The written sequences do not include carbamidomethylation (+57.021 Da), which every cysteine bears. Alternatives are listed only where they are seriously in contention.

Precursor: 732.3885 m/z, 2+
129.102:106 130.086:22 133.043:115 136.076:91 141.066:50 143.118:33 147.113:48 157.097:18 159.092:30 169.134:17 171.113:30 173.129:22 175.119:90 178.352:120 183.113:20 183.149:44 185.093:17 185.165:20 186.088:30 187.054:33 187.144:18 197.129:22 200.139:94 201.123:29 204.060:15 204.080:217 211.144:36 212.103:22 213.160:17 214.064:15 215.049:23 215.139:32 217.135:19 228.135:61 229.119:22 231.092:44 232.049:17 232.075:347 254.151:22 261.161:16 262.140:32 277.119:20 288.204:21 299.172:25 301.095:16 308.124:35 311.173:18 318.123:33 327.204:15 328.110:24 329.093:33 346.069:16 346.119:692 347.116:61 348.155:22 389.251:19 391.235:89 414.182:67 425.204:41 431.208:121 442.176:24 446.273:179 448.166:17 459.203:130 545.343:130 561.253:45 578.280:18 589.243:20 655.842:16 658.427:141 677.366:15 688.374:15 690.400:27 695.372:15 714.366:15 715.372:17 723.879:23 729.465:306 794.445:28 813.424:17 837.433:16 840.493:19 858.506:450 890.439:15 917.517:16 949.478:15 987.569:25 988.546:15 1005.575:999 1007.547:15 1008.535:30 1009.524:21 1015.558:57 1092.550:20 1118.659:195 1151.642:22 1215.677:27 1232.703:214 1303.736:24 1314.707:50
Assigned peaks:
y1 +R: 175.119
y2 +L: 288.204
y3 +T: 389.251
y4 +G: 446.273
y5 +V: 545.343
y6 +L: 658.427
y7 +A: 729.465
y8 +E: 858.506
y9 +F: 1005.575
y10 +I: 1118.659
y11 +N: 1232.703
y12 +A: 1303.736
b2 +CA: 232.075
b3 +N: 346.119
b4 +I: 459.203
y8-H2O: 840.493
y9-H2O: 987.569
y9-NH3: 988.546
y11-NH3: 1215.677
b2-H2O: 214.064
b3-H2O: 328.110
b3-NH3: 329.093
b4-NH3: 442.176
b5-NH3: 589.243
a1: 133.043
a2: 204.080
a3: 318.123
a4: 431.208
p-NH3^2: 723.879
int(VG-CO): 129.102
int(VG): 157.097
int(LV-CO): 185.165
int(AN): 186.088
int(TL-CO): 187.144
int(TL-H2O): 197.129
int(NI-CO): 200.139
int(LV): 213.160
int(TL): 215.139
int(NI): 228.135
int(IF): 261.161
int(FE): 277.119
int(ANI): 299.172
int(FEA): 348.155
Match: CANIFEALVGTLR
Assignment confidence: almost certain
Error: +1.5 ppm
Intensity explained: 75%
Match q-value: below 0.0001
Order not shown by the fragments: none

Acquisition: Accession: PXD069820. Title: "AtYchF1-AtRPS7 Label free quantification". The sample comes from Arabidopsis thaliana. Sample details: material: whole seedlings; time: 11 days old. Protein digestion was performed with trypsin. Peptides were fragmented with HCD and the spectra were recorded on Orbitrap Fusion Lumos.